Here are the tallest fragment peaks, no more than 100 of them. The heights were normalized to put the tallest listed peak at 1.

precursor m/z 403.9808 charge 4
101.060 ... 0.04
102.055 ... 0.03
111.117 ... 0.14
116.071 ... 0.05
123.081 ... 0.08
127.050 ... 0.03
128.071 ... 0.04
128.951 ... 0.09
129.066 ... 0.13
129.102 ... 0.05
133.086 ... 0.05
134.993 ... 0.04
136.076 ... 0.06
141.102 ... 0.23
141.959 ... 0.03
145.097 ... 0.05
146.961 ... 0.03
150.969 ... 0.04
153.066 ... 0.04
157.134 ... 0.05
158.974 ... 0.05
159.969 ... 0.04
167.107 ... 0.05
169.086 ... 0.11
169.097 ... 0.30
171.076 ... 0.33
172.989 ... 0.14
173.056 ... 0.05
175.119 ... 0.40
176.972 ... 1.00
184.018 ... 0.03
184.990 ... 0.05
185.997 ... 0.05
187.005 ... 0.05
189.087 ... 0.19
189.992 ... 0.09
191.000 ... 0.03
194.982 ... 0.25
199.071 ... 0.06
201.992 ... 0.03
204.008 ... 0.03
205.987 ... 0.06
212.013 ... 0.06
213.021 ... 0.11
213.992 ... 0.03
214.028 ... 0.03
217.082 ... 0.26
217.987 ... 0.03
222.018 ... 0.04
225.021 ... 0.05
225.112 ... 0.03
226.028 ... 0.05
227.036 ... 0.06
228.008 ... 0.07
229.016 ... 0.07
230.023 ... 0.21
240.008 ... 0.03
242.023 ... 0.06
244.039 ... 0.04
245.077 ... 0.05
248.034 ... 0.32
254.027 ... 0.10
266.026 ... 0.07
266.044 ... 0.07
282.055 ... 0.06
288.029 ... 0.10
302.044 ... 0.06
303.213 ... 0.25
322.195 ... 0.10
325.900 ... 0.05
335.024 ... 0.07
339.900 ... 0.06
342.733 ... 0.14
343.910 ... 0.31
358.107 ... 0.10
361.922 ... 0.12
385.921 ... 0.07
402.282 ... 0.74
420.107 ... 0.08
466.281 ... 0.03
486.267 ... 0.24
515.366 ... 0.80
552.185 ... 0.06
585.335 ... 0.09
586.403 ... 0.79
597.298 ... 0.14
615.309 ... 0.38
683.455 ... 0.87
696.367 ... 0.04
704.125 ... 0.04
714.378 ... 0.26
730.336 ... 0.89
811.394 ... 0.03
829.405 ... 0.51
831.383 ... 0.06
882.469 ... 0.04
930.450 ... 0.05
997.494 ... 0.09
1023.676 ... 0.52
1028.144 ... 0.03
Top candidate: TDETRLDVPAIVKR
Confidence: 99%
Calculated monoisotopic mass: 1611.8944 Da; Precursor error: -0.2 ppm; Cleavages seen: 8 of 13; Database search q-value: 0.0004; Source protein: Small ribosomal subunit protein bS16 (rpsP, P74410); Taxon: Synechocystis sp.; Order taken from the database: T1-D2, E3-D7
Peak labels:
175.119: y1
303.213: y2
402.282: y3
515.366: y4
586.403: y5
683.455: y6
466.281: y12(3+)
217.082: b2
831.383: b7
930.450: b8
199.071: b2-H2O
189.087: a2
486.267: int. TRLD
102.055: immonium E

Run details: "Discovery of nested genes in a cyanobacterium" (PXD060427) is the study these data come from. Sample: Synechocystis sp. PCC 6803. For digestion, trypsin was used. Mass spectrometer: Q Exactive HF. The software merged each recognised isotope cluster into one peak at charge 1.